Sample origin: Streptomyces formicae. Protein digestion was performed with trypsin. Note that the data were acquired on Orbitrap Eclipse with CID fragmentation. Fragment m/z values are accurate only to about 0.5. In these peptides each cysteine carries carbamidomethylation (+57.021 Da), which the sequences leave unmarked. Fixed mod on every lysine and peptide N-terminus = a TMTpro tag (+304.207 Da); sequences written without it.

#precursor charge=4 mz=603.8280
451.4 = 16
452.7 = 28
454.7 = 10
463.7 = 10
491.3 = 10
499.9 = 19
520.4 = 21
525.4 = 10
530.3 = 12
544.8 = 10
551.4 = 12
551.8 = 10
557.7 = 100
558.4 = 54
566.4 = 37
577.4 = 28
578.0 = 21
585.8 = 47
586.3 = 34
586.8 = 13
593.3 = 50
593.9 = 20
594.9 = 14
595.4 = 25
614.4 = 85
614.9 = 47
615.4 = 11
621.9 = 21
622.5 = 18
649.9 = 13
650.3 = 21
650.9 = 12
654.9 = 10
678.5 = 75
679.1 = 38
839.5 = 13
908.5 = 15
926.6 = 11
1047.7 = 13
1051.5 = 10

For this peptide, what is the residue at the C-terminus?
Residue: lysine (K).

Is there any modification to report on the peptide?
No, none to report.

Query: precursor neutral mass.
2411.283 Da, i.e. (m/z − 1.00728) × 4.

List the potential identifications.
EIYESMGAGGDKDK
ID confidence: 0.99

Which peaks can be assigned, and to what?
451.4 [y1]; 499.9 [y3(2+)]; 525.4 [y10(3+)]; 557.7 [b7(2+)]; 566.4 [y2]; 585.8 [y5(2+)]; 593.3 [b8(2+)]; 614.4 [y6(2+)]; 621.9 [b9(2+)]; 649.9 [y7(2+)]; 678.5 [y8(2+)]; 839.5 [b4]; 908.5 [b5-H2O]; 926.6 [b5]

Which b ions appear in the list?
b4, b5, b7, b8 and b9.

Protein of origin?
DUF3039 domain-containing protein (KY5_3102c, A0A291Q8J4), residues 55 to 68.